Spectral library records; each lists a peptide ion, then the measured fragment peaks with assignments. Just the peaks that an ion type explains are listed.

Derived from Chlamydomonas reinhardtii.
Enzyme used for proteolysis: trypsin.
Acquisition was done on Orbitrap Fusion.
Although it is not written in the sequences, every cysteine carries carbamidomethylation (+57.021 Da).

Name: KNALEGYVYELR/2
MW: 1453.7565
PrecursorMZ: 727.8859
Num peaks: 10
175.118 19 y1
226.118 16 b2-NH3
288.203 24 y2
297.154 15 b3-NH3
719.376 28 precursor-NH3 2+
899.462 84 y7
1028.504 100 y8
1141.590 39 y9
1212.620 77 y10
1326.648 78 y11
Estimated probability: 0.99

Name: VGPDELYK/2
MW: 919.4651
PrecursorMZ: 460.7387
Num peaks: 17
70.066 50 immonium P
72.081 100 immonium V
84.081 20 immonium K-NH3
86.097 57 immonium L/I
102.055 8 immonium E
129.102 26 a2
130.086 7 y1-NH3
136.075 10 immonium Y
147.112 11 y1
157.097 7 b2
310.176 9 y2
342.126 5 int. PDE
382.695 29 y6 2+
423.255 5 y3
667.323 10 y5
764.376 8 y6
821.399 10 y7
Estimated probability: 0.99

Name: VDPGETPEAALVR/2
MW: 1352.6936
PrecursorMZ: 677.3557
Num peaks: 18
127.087 2 int. PG-CO
155.081 23 int. PG
175.119 11 y1
187.108 4 a2
215.104 2 b2
284.123 28 int. PGE
288.119 2 int. GET
369.177 2 b4
378.224 3 y7 2+
385.171 25 int. PGET
458.307 4 y4
529.344 7 y5
561.301 14 y11-H2O 2+
570.305 33 y11 2+
755.439 100 y7
856.486 31 y8
985.522 11 y9
1042.552 29 y10
Estimated probability: 0.99

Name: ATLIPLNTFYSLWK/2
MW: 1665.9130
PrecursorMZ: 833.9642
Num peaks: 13
155.081 6 b2-H2O
183.149 5 int. IP-CO
211.144 5 int. IP
268.165 100 b3-H2O
286.174 19 b3
333.193 5 y2
533.309 3 y4
696.368 6 y5
843.440 3 y6
944.476 4 y7
1058.531 14 y8
1171.628 5 y9
1268.669 56 y10
Estimated probability: 0.99

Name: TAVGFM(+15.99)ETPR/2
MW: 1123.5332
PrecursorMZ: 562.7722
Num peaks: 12
120.081 23 immonium F
145.097 69 a2
173.091 100 b2
175.118 9 y1
272.172 9 y2
398.685 15 y6 2+
502.260 24 y4
649.291 11 y5
732.364 13 y6-CH4SO
789.383 77 y7-CH4SO
888.451 17 y8-CH4SO
952.450 13 y8
Estimated probability: 0.99